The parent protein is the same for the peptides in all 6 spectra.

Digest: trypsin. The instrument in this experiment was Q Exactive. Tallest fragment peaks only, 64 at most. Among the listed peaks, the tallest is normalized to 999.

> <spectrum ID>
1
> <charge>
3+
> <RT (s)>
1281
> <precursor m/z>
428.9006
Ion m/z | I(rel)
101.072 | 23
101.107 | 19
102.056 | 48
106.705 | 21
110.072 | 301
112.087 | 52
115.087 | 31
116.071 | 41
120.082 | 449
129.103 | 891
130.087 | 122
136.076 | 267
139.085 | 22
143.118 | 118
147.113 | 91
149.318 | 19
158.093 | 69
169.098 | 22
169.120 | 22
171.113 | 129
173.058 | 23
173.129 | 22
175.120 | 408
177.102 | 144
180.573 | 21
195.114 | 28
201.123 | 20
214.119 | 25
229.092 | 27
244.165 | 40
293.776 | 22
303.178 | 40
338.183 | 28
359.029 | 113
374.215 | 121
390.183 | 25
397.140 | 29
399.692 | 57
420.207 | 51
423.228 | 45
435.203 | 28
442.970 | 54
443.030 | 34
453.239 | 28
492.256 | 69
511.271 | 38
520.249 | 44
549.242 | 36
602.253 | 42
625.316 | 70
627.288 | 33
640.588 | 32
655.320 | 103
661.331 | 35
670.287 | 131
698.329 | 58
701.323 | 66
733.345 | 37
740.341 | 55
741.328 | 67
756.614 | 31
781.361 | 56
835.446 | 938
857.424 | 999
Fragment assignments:
ion	m/z
Imm-Q	101.072
Imm-K	101.107
Imm-H	110.072
Imm-R-NH3	112.087
Imm-F	120.082
y1-NH3	158.093
y1	175.120
y2	303.178
y3	374.215
y7++	420.207
parent-NH3+++	423.228
y4	511.271
y5	625.316
y6	740.341
Top candidate: LKGFVDNHAQR - firm

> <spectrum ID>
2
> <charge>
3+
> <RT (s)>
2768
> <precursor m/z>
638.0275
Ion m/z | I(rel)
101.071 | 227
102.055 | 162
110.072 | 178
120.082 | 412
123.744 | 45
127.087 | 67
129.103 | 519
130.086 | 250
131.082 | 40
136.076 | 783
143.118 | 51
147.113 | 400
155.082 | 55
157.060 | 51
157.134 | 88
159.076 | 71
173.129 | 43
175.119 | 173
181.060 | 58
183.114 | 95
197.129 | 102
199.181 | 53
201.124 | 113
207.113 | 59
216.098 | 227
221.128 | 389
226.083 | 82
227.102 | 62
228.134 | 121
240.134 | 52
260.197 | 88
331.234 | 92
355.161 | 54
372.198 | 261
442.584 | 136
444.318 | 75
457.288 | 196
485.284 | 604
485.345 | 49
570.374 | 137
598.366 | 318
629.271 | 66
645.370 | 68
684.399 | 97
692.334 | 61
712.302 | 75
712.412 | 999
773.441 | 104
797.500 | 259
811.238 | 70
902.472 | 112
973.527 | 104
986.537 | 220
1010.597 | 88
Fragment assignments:
ion	m/z
Imm-Q	101.071
Imm-E	102.055
y1-H2O	129.103
y1-NH3	130.086
y1	147.113
y2	260.197
y3	331.234
b3	372.198
y4	444.318
a4	457.288
b4	485.284
a5	570.374
b5	598.366
b6	712.412
y9	973.527
Top candidate: RSQILNLNAENSQLAIK - firm

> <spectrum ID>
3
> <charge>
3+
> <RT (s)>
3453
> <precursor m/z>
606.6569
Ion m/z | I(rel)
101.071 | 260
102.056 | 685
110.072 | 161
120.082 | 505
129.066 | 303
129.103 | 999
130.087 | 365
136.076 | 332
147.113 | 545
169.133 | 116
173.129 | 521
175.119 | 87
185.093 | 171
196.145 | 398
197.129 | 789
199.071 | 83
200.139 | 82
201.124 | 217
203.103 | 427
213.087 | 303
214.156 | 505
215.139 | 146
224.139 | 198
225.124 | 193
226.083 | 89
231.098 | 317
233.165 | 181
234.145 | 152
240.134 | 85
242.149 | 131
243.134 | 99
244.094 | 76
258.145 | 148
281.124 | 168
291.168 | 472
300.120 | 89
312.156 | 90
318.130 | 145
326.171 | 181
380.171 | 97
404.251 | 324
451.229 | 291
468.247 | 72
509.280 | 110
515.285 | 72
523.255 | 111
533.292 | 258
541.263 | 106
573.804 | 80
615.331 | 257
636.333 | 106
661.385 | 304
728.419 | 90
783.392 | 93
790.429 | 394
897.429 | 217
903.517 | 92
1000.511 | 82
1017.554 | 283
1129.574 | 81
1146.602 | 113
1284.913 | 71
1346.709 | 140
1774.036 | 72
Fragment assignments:
ion	m/z
a1	101.071
Imm-E	102.056
y1-H2O	129.103
y1-NH3	130.087
y1	147.113
int. SL-CO	173.129
int. LT-H2O	197.129
int. SL	201.124
int. TE-CO	203.103
int. TE-H2O	213.087
a2	214.156
int. LT	215.139
b2-H2O	224.139
b2-NH3	225.124
int. EN-H2O	226.083
int. TE	231.098
y2	234.145
b2	242.149
int. LE	243.134
int. EN	244.094
y5-H2O++	258.145
y3	291.168
int. TES-H2O	300.120
int. TES	318.130
b3-NH3	326.171
y4	404.251
y9++	509.280
y5-H2O	515.285
y5	533.292
b5-H2O	541.263
y10++	573.804
y6	661.385
b7-H2O	783.392
y7	790.429
b8-H2O	897.429
y8	903.517
y9-NH3	1000.511
y9	1017.554
y10-NH3	1129.574
y10	1146.602
y12	1346.709
Top candidate: QLTESLENLEKEIGSK - firm

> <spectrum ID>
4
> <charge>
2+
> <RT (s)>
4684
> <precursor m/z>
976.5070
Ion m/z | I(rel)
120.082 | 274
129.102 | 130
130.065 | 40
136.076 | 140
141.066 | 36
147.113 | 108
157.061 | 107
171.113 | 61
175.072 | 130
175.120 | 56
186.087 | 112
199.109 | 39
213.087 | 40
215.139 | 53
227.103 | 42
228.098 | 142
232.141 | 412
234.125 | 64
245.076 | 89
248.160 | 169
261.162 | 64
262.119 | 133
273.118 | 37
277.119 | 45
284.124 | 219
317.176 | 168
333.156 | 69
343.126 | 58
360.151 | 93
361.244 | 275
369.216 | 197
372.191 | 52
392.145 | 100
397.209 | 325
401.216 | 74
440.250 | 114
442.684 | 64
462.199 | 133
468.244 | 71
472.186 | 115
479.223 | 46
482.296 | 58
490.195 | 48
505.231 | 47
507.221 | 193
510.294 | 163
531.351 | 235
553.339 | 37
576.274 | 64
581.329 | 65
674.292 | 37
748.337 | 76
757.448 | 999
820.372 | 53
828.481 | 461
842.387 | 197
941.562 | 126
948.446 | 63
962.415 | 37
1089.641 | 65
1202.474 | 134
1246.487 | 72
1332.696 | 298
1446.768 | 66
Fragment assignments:
ion	m/z
Imm-F	120.082
y1-H2O	129.102
y1	147.113
b2-H2O	157.061
int. GI	171.113
b2	175.072
int. AN	186.087
int. PE-CO	199.109
int. IT	215.139
int. PE	227.103
b3-H2O	228.098
int. NF-CO	234.125
int. DE	245.076
y2	248.160
int. FI	261.162
int. NF	262.119
int. SAN	273.118
int. EF	277.119
int. PEG	284.124
int. ANF	333.156
b4-NH3	343.126
b4	360.151
y3	361.244
int. DEF	392.145
int. PEGI	397.209
a5	479.223
b5-NH3	490.195
int. FIDE	505.231
b5	507.221
int. PEGII	510.294
y5	531.351
y7	757.448
y8	828.481
y9	941.562
y12	1332.696
Top candidate: SSANFIDEFLAPEGIITK - firm

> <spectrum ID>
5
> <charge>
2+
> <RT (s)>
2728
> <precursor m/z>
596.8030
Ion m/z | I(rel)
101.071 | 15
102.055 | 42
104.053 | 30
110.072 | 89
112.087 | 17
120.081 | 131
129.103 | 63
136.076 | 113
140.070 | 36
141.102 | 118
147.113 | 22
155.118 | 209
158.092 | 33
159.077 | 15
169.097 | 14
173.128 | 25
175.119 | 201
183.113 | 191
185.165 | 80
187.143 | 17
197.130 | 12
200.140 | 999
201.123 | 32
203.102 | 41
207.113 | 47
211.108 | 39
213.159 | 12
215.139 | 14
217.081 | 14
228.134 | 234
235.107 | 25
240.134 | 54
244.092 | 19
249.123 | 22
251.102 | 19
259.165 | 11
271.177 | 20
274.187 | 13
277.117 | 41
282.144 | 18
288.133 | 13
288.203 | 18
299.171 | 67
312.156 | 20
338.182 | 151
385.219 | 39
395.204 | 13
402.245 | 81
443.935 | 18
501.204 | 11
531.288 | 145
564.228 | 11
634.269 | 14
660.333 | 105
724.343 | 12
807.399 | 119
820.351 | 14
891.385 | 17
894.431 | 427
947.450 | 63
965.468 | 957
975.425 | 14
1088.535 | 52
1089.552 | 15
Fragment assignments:
ion	m/z
Imm-E	102.055
Imm-R-NH3	112.087
Imm-F	120.081
y1-NH3	158.092
int. AS	159.077
y1	175.119
a2	200.140
int. SF-CO	207.113
b2-NH3	211.108
b2	228.134
int. SF	235.107
int. EN	244.092
int. FE-CO	249.123
a3	271.177
int. FE	277.117
b3-NH3	282.144
y2	288.203
b3	299.171
y3-NH3	385.219
y3	402.245
y4	531.288
y5	660.333
y6	807.399
y7	894.431
y8-H2O	947.450
y8	965.468
Top candidate: NIASFEENIR - firm

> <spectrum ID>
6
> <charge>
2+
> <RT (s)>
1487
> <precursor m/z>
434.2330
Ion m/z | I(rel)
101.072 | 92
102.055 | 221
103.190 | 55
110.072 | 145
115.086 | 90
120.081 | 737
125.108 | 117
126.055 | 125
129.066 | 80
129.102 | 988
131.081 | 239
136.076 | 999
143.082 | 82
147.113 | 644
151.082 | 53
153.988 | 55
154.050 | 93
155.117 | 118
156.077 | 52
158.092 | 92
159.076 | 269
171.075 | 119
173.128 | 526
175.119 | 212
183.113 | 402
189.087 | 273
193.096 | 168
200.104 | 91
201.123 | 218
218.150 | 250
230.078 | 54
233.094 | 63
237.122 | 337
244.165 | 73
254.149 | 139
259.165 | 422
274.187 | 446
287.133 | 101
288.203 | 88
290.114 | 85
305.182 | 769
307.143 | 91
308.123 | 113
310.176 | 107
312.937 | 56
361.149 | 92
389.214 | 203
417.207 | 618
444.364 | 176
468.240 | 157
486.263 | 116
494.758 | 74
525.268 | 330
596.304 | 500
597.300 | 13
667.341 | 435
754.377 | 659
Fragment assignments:
ion	m/z
int. AG-CO	101.072
int. AA-CO	115.086
int. AG	129.066
y1-H2O	129.102
int. SA-CO	131.081
Imm-Y	136.076
int. AA	143.082
y1	147.113
int. SA	159.076
a2	173.128
b2-H2O	183.113
int. AAG	200.104
b2	201.123
y2	218.150
a3	244.165
b3-H2O	254.149
int. SAAG	287.133
int. GYS-H2O	290.114
y3	305.182
int. GYS	308.123
y4	468.240
y5	525.268
y6	596.304
y7	667.341
y8	754.377
Top candidate: LSAAGYSAK - firm

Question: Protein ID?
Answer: Chromosome partition protein Smc (smc, A0A0B7GWL8, Treponema phagedenis).

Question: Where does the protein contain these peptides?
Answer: LKGFVDNHAQR (234-244), NIASFEENIR (359-368), LSAAGYSAK (417-425), SSANFIDEFLAPEGIITK (497-514), RSQILNLNAENSQLAIK (533-549), QLTESLENLEKEIGSK (629-644).

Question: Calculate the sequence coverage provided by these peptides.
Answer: Sequence coverage: 81/1028 residues, 8%.